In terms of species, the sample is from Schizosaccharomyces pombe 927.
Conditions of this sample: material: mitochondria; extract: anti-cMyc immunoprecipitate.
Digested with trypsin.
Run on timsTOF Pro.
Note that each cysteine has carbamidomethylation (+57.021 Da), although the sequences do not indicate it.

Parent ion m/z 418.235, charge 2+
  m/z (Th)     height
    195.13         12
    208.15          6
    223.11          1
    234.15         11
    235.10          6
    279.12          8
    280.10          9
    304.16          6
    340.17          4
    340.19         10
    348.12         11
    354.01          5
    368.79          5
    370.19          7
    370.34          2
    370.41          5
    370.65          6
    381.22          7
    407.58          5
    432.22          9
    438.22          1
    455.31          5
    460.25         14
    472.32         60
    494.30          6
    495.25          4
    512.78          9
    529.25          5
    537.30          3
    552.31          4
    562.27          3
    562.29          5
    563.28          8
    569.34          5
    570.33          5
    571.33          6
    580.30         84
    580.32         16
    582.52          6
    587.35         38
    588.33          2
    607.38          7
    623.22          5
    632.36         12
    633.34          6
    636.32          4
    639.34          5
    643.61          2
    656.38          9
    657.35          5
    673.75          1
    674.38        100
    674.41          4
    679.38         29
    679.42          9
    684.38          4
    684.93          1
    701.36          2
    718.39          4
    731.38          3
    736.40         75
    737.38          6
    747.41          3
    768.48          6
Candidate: VGVYLER
Probability correct: 0.90
Also possible: none
Explained intensity: 30% | Backbone bonds with an ion: 4 of 6 | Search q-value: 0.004 | Protein match: Probable mitochondrial import receptor subunit tom40 (tom40, O13656)
Interpreted peaks: 304.16 [y2], 340.19 [y5++], 563.28 [y4-NH3], 580.30 [y4], 679.38 [y5], 718.39 [y6-H2O], 736.40 [y6]